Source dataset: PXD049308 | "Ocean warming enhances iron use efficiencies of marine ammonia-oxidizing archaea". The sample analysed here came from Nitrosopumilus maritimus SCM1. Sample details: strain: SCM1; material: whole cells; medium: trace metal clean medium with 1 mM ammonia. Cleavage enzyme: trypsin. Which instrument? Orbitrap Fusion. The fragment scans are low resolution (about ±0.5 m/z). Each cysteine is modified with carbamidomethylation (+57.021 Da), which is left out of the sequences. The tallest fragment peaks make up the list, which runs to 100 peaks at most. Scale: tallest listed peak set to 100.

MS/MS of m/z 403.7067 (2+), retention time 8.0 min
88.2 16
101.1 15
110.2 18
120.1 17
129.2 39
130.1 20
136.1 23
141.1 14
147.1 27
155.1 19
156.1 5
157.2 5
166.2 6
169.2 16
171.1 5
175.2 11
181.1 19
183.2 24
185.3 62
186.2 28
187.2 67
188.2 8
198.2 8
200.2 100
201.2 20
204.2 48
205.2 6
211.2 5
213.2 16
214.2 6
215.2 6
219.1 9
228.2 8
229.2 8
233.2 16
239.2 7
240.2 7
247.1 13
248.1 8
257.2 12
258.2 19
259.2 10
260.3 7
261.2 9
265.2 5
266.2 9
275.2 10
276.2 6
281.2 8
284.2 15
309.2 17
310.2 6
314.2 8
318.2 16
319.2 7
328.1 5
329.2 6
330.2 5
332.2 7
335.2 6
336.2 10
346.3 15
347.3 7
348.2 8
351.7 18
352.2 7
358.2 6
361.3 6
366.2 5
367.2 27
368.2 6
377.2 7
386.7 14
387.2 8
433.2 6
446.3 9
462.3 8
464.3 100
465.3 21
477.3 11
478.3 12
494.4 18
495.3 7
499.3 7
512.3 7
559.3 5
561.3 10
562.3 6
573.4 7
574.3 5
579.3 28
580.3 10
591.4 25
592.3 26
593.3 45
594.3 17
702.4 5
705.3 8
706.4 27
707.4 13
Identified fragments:
147.1  y1 +K
204.2  y2 +G
367.2  y3 +Y
464.3  y4 +P
579.3  y5 +D
228.2  b2 +NI
129.2  y1-H2O
187.2  y2-NH3
561.3  y5-H2O
211.2  b2-NH3
200.2  a2
136.1  immonium Y
368.2  y3 isotope
465.3  y4 isotope
580.3  y5 isotope
Ranked matches:
1. NIDPYGK [very strong]
Modifications: none; Chemical formula: C36H55N9O12; Calculated monoisotopic mass: 805.3970 Da; Error: +2.3 ppm; Intensity explained: 34%; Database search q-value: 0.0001; Protein match: NADH:ubiquinone reductase (non-electrogenic) (Nmar_0008, A9A4Z9); Position in protein: 84-90; Taxon: Nitrosopumilus maritimus; Order not shown by the fragments: N1-I2